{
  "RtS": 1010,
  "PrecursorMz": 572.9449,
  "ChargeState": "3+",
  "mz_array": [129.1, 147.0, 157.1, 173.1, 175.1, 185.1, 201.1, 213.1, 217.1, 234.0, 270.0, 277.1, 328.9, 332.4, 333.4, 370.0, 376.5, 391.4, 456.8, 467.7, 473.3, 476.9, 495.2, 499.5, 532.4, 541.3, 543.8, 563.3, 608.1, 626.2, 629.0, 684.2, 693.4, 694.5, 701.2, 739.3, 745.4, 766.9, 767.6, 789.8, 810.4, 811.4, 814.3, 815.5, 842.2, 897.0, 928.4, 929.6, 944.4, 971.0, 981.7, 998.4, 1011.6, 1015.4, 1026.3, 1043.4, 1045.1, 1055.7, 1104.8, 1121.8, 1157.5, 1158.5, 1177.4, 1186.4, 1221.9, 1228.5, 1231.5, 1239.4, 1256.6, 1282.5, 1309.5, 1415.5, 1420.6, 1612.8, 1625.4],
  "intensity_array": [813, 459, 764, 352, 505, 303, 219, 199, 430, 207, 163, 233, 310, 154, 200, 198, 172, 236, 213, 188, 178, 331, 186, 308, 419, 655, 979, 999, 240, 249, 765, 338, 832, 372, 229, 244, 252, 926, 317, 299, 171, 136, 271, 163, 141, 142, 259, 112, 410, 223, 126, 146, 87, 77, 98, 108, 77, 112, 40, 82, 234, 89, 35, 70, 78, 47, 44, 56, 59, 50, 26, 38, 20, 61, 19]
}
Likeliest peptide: SPFEVNVDKSHGDASK
Estimated confidence: 0.99
Close rivals: none close
Calculated mass: 1715.8115 Da
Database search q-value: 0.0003
Labelled peaks: 129.1: y1-H2O, 147.0: y1, 157.1: a2, 185.1: b2, 234.0: y2, 277.1: y8^3+, 476.9: y5, 495.2: b14^3+, 629.0: y12^2+, 684.2: y7-NH3 or y13-H2O^2+, 693.4: y13^2+, 701.2: y7, 766.9: y14^2+, 944.4: y9, 998.4: b9-H2O, 1026.3: y10-NH3, 1043.4: y10, 1157.5: y11, 1158.5: y11 13C, 1239.4: y12-NH3, 1256.6: y12, 1612.8: y15-NH3

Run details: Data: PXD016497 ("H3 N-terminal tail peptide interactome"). Source species: Xenopus laevis. Recorded for this sample: material: egg extract; extract: biotinylated H3.3 N-terminal tail peptide pull-down, streptavidin beads. The digesting enzyme was trypsin. The instrument was Orbitrap Fusion, and the fragmentation method was HCD. Low-resolution MS/MS; allow 0.5 m/z on fragment masses.